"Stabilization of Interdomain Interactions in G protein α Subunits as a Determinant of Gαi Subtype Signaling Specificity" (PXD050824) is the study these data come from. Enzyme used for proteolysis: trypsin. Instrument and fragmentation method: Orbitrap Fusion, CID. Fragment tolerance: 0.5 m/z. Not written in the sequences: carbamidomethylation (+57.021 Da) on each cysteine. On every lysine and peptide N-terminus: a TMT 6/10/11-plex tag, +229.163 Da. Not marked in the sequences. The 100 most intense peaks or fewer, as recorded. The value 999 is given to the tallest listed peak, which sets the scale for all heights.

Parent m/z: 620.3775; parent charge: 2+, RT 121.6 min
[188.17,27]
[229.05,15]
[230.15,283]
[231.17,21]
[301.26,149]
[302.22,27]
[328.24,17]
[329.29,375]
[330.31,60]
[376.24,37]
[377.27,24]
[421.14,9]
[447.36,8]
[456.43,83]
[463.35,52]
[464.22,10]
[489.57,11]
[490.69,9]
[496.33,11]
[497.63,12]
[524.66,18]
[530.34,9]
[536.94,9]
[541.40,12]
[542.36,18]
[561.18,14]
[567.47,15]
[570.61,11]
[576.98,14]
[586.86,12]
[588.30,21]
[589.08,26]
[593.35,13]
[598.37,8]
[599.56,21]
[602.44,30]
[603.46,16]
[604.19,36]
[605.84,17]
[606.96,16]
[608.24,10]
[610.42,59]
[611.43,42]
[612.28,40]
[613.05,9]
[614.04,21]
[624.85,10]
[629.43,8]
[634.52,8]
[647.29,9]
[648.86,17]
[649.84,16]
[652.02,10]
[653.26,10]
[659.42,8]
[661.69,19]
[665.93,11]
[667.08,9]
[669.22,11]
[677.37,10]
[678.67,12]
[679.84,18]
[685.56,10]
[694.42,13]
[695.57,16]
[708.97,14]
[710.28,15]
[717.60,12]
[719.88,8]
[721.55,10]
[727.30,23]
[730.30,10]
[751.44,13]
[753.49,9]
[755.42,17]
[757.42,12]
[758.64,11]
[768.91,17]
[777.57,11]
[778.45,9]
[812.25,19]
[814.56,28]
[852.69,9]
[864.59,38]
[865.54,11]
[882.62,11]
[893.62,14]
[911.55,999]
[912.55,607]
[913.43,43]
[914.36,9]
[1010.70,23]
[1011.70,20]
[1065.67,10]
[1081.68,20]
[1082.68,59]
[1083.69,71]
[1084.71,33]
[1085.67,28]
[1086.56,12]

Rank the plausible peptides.
VPGFFSK
Chance of being right: 99%

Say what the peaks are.
911.55 y6, 912.55 y6 isotope, 329.29 b1, 301.26 a1, 456.43 y6++, 610.42 y3, 463.35 y2, 864.59 b6, 376.24 y1, 602.44 a4, 814.56 y5, 865.54 b6 isotope, 464.22 y2 isotope

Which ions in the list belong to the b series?
b1 and b6.

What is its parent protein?
Ras GTPase-activating protein nGAP (RASAL2, Q9UJF2), residues 39 to 45.

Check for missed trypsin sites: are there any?
No missed cleavages.